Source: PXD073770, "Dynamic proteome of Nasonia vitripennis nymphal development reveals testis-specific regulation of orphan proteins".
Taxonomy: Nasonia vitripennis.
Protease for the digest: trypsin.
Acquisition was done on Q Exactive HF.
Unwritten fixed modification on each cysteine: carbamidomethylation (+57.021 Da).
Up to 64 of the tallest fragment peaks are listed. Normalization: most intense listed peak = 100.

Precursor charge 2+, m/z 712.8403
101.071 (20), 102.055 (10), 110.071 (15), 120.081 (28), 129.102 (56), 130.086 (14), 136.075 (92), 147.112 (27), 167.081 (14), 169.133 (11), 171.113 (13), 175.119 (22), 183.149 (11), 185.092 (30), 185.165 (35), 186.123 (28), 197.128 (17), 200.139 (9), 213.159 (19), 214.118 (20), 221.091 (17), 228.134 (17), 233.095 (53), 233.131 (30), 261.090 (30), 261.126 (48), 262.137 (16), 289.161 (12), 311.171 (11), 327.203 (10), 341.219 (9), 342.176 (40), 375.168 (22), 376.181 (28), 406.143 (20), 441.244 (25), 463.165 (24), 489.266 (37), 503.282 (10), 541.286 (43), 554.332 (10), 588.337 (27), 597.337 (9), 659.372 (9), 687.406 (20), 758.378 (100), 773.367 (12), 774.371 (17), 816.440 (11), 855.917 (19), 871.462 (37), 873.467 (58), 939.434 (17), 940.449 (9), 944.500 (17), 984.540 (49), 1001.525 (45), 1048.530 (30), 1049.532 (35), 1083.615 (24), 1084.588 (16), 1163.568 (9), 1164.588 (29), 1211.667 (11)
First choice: EMYGAGEVVLNDK, probability 0.99
Modified residues: none
Formula: C61H97N15O22S
Theoretical neutral mass: 1423.6653 Da
Precursor mass error: +0.5 ppm
Measured neutral mass: 1423.666 Da
Labelled peaks:
102.06  a(1)
129.10  y(1)-H2O
130.09  y(1)-NH3
136.08  Imm-Y
147.11  y(1)
233.10  a(2)
261.09  b(2)
262.14  y(2)
327.20  internal VLN
376.18  y(3)
406.14  b(3)-H2O
463.17  b(4)-H2O
489.27  y(4)
588.34  y(5)
687.41  y(6)
816.44  y(7)
873.47  y(8)
944.50  y(9)
1001.53  y(10)
1164.59  y(11)
Probably mixed in: M[+15.9949]LNPEYGVGDIAK (2+, m/z 711.85): b(2) 261.13, b(3) 375.17, y(5) 503.28, y(7) 659.37, y(10) 1048.53